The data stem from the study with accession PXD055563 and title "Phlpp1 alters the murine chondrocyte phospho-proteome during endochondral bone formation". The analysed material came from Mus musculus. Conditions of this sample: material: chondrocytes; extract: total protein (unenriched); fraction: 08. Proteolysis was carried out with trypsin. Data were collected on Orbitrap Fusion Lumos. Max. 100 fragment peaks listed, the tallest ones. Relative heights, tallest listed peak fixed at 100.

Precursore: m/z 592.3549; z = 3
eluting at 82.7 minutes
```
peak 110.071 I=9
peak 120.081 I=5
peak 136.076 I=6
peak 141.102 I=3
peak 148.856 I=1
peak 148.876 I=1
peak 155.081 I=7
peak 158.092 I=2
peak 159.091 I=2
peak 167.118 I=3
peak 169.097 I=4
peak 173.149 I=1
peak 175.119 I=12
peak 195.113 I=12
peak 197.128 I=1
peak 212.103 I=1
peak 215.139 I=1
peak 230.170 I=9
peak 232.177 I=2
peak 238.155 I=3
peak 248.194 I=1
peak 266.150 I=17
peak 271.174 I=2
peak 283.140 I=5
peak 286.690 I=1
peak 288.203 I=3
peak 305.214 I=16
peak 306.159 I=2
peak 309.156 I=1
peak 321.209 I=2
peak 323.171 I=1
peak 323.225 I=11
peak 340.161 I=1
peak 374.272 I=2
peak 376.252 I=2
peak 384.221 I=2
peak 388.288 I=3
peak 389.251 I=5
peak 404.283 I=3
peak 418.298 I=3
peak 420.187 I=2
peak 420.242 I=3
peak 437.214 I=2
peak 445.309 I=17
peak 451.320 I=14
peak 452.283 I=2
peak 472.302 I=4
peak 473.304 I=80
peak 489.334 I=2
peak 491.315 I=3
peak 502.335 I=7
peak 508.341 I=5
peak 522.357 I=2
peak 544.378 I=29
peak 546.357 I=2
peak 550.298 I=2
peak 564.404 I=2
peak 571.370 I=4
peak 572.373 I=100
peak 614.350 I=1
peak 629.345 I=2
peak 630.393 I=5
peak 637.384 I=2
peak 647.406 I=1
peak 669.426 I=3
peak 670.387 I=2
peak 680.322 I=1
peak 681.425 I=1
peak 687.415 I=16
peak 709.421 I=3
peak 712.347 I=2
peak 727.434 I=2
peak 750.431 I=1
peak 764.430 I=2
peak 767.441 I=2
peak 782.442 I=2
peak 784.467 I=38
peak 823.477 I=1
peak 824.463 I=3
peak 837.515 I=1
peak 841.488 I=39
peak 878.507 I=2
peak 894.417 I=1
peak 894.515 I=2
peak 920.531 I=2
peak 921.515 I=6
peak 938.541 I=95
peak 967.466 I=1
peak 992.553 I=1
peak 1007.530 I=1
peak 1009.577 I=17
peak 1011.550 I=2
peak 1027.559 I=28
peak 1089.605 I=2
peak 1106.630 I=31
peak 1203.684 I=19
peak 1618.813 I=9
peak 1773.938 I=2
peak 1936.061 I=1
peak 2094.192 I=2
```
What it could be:
1. [TMTpro]-PAVPPAPGPGQLTLR	99%
Mods: a TMTpro tag on the N-terminus | Elemental formula: C75[13C]7H136N20[15N]2O21 | Calculated mass: 1774.0426 Da | Mass error: +0.2 ppm | Matched intensity: 77% | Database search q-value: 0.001 | Protein: Synaptic vesicle membrane protein VAT-1 homolog (Vat1, Q62465) | Neutral mass: 1774.043 Da | Order taken from the database: P1-A2
Peak identities:
572.37: b(3)
938.54: y(9)
473.30: b(2)
841.49: y(8)
784.47: y(7)
1106.63: y(11)
544.38: a(3)
1203.68: y(12)
1009.58: y(10)
445.31: a(2)
266.15: int. PPA
687.42: y(6)
305.21: whole tag
175.12: y(1)
195.11: int. PP
502.34: y(4)
155.08: int. PG
921.52: y(9)-NH3
630.39: y(5)
283.14: int. PGQ
389.25: y(3)
169.10: int. PA
141.10: int. PA-CO
824.46: y(8)-NH3
669.43: b(4)
167.12: int. PP-CO
288.20: y(2)
437.21: int. PGPGQ
767.44: y(7)-NH3
158.09: y(1)-NH3
384.22: y(7)-NH3²⁺
550.30: int. PGPGQL
374.27: a(1)
920.53: y(9)-H2O
670.39: y(6)-NH3
271.17: y(2)-NH3
1089.61: y(11)-NH3
340.16: int. GPGQ
197.13: int. VP
309.16: int. PGPG
837.52: b(6)
215.14: int. LT
823.48: y(8)-H2O
212.10: int. GPG
323.17: int. PAPG
992.55: y(10)-NH3